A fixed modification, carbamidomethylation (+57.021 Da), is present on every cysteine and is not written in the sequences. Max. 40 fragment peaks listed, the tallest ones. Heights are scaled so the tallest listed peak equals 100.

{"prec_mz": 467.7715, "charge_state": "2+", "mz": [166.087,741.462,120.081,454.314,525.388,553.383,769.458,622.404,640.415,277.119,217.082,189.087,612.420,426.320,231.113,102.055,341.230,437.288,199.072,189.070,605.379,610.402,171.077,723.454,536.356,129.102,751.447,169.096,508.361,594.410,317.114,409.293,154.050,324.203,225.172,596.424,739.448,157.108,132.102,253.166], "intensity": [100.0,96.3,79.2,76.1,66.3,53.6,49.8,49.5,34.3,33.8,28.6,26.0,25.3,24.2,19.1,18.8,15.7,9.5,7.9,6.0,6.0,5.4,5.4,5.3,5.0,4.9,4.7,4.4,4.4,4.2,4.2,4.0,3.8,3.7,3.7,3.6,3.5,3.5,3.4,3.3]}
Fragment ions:
102.06 immonium E
120.08 immonium F
166.09 y(1)+
189.09 int. SE-CO
199.07 int. SE-H2O
217.08 int. SE
253.17 b(2)-NH3+
277.12 y(2)-H2O+
324.20 b(3)-NH3+
341.23 b(3)+
426.32 a(4)+
437.29 b(4)-NH3+
454.31 b(4)+
525.39 a(5)+
536.36 b(5)-NH3+
553.38 b(5)+
612.42 a(6)+
622.40 b(6)-H2O+
640.42 b(6)+
741.46 a(7)+
751.45 b(7)-H2O+
769.46 b(7)+
Best hit: RLALVSEF (99%)
Molecular formula: C43H71N11O12 | Calculated mass: 933.5284 Da | Explained intensity: 90% | Cleavage: one end was not made by the enzyme | Residues the ladder does not order: R1-A3

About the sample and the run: Derived from Caenorhabditis elegans. The sample: strain: syp-4::ha(ie29); gfp::cosa-1(meIs8); genotype: HA-tagged SYP-4, GFP-tagged COSA-1; material: meiotic nuclei from germline; time: young adult (48 hours after L1); medium: peptone-enriched nematode growth medium with E. coli OP50; treatment: bait: anti-HA antibody (SYP-4::HA); extract: anti-HA immunoprecipitation, in-gel digestion. For digestion, chymotrypsin was used.